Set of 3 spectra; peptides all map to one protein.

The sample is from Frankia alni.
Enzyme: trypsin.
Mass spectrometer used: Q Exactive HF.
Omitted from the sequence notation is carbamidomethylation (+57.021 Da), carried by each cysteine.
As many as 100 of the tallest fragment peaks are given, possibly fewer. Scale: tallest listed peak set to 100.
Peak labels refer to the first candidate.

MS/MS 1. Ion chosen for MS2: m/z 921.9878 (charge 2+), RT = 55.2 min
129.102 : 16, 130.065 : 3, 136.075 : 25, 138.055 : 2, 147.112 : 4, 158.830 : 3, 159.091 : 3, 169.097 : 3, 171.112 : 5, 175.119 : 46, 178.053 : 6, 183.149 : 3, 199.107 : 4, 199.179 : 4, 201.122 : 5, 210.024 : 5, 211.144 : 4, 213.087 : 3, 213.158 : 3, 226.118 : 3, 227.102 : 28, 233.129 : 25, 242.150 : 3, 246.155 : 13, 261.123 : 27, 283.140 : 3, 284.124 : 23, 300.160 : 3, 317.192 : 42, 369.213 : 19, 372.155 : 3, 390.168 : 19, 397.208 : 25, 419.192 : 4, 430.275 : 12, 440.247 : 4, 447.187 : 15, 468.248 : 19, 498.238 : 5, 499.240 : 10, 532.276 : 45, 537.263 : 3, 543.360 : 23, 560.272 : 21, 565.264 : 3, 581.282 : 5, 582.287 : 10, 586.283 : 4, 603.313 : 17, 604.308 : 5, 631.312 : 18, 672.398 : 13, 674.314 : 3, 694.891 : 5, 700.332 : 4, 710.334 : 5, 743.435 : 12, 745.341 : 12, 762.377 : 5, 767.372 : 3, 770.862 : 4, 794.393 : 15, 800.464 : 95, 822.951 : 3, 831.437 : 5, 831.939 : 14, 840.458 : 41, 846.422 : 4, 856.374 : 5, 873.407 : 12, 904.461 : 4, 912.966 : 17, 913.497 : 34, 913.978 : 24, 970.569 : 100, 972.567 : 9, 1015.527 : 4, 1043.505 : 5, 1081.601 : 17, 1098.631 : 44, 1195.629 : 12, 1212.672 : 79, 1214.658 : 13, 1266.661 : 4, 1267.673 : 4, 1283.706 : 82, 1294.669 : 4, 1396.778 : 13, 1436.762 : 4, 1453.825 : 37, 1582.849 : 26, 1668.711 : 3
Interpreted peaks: 175.12 [y1 +R], 246.16 [y2 +A], 317.19 [y3 +A], 430.28 [y4 +I], 543.36 [y5 +L], 672.40 [y6 +E], 743.44 [y7 +A], 800.46 [y8 +G], 970.57 [y10 +GI], 1098.63 [y11 +Q], 1212.67 [y12 +N], 1283.71 [y13 +A], 1396.78 [y14 +L], 1453.83 [y15 +G], 1582.85 [y16 +E], 840.46 [y17++ +P], 261.12 [b2 +YP], 390.17 [b3 +E], 447.19 [b4 +G], 560.27 [b5 +L], 631.31 [b6 +A], 745.34 [b7 +N], 873.41 [b8 +Q], 1043.51 [b10 +GI], 1081.60 [y11-NH3], 1195.63 [y12-NH3], 1266.66 [y13-NH3], 1436.76 [y15-NH3], 831.44 [y17-H2O++], 831.94 [y17-NH3++], 372.16 [b3-H2O], 856.37 [b8-NH3], 233.13 [a2], 419.19 [a4], 532.28 [a5], 603.31 [a6], 912.97 [p-H2O++], 171.11 [GL internal], 199.11 [PE-CO internal], 227.10 [PE internal], 242.15 [GLA internal], 284.12 [PEG internal], 397.21 [PEGL internal], 468.25 [PEGLA internal], 582.29 [PEGLAN internal], 136.08 [imm. Y], 1267.67 [y13-NH3 isotope]
Interpretation: YPEGLANQGIGAELIAAR
Probability: 99%

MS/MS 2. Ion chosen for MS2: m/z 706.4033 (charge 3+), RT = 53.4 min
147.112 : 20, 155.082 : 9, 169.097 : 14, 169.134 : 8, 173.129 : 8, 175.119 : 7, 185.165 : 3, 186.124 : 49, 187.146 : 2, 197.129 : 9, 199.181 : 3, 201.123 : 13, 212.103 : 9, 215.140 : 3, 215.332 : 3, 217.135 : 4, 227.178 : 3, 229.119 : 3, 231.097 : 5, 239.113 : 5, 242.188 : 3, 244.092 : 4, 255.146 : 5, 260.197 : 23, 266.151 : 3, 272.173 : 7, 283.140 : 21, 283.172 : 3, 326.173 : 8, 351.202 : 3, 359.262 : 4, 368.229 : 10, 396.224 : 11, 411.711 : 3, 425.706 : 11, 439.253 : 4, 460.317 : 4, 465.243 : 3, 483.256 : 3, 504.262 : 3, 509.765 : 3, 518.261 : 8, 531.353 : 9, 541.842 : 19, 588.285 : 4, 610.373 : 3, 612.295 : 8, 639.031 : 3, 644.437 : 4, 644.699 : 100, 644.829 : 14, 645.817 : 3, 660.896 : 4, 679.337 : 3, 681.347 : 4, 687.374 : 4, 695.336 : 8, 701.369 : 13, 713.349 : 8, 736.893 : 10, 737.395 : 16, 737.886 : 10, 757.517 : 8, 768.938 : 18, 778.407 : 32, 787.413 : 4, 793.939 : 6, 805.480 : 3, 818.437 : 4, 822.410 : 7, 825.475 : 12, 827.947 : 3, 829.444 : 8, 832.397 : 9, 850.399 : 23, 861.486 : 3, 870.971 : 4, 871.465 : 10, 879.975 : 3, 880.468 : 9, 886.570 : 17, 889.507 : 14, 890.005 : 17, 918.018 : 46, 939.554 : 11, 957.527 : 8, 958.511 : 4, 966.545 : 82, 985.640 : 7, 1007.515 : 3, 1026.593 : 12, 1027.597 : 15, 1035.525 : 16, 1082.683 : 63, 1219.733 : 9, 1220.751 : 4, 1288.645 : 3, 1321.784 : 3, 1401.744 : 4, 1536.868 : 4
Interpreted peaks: 147.11 [y1 +K], 260.20 [y2 +L], 359.26 [y3 +V], 460.32 [y4 +T], 531.35 [y5 +A], 644.44 [y6 +L], 757.52 [y7 +L], 886.57 [y8 +E], 985.64 [y9 +V], 1082.68 [y10 +P], 541.84 [y10++], 1219.73 [y11 +H], 610.37 [y11++], 660.90 [y12++ +T], 1536.87 [y14 +SE], 768.94 [y14++], 825.48 [y15++ +L], 889.51 [y17++ +GA], 918.02 [y18++ +G], 966.55 [y19++ +P], 644.70 [y19+++], 186.12 [b2 +GK], 283.17 [b3 +P], 1035.53 [b11], 518.26 [b11++], 737.40 [b15++], 793.94 [b16++ +L], 829.44 [b17++ +A], 879.98 [b18++ +T], 242.19 [y2-H2O], 957.53 [y19-H2O++], 169.10 [b2-NH3], 266.15 [b3-NH3], 326.17 [b8-NH3++], 880.47 [b10-H2O], 870.97 [b18-H2O++], 871.47 [b18-NH3++], 155.08 [PG internal], 169.13 [PV-CO internal], 173.13 [LS-CO internal], 197.13 [PV internal], 201.12 [LS internal], 212.10 [PGG internal], 229.12 [VE internal], 231.10 [ET internal], 239.11 [TH internal], 283.14 [PGGA internal], 396.22 [PGGAL internal], 439.25 [PVEL internal], 483.26 [PGGALS internal], 890.01 [y17++ isotope]
Interpretation: GKPGGALSETHPVELLATVLK
Probability: 99%

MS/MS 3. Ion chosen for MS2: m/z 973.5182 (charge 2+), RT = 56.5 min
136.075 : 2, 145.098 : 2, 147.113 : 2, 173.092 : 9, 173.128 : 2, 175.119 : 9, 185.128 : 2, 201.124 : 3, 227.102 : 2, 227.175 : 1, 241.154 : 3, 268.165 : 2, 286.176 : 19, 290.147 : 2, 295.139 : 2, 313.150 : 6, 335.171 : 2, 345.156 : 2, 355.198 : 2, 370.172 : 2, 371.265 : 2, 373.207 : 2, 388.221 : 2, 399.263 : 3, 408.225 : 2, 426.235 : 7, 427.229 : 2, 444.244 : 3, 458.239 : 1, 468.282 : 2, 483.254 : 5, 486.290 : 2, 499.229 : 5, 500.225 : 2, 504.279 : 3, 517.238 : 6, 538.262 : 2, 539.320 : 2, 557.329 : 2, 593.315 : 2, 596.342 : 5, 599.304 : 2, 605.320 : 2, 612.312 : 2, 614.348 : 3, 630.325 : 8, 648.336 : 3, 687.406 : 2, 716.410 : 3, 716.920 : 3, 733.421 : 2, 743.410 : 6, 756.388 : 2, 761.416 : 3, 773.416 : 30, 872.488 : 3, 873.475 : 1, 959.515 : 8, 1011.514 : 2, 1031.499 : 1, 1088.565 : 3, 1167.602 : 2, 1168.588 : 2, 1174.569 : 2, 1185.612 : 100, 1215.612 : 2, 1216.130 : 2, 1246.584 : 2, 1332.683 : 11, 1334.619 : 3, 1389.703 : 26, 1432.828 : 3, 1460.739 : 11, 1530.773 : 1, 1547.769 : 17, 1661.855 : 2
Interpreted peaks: 175.12 [y1 +R], 290.15 [y2 +D], 504.28 [y4 +TI], 605.32 [y5 +T], 773.42 [y7 +PA], 872.49 [y8 +V], 959.52 [y9 +S], 1088.57 [y10 +E], 1185.61 [y11 +P], 593.32 [y11++], 1332.68 [y12 +F], 1389.70 [y13 +G], 1460.74 [y14 +A], 1547.77 [y15 +S], 173.09 [b2 +TA], 286.18 [b3 +L], 399.26 [b4 +L], 486.29 [b5 +S], 557.33 [b6 +A], 614.35 [b7 +G], 761.42 [b8 +F], 756.39 [y7-NH3], 1167.60 [y11-H2O], 1168.59 [y11-NH3], 268.17 [b3-H2O], 468.28 [b5-H2O], 539.32 [b6-H2O], 596.34 [b7-H2O], 743.41 [b8-H2O], 145.10 [a2], 371.27 [a4], 733.42 [a8], 173.13 [LS-CO internal], 185.13 [AL internal], 201.12 [LS internal], 227.10 [PE internal], 227.18 [LL internal], 355.20 [SVPA internal], 599.30 [PATTID internal]
Interpretation: TALLSAGFPESVPATTIDR
Probability: 99%

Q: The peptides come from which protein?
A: 3-ketoacyl-CoA thiolase (Thiolase I, acetyl-CoA transferase) (fadA, Q0RG14).

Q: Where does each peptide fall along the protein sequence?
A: GKPGGALSETHPVELLATVLK (17-37), TALLSAGFPESVPATTIDR (71-89), YPEGLANQGIGAELIAAR (144-161).

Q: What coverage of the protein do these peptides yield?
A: 58 of 397 amino acid residues (15%).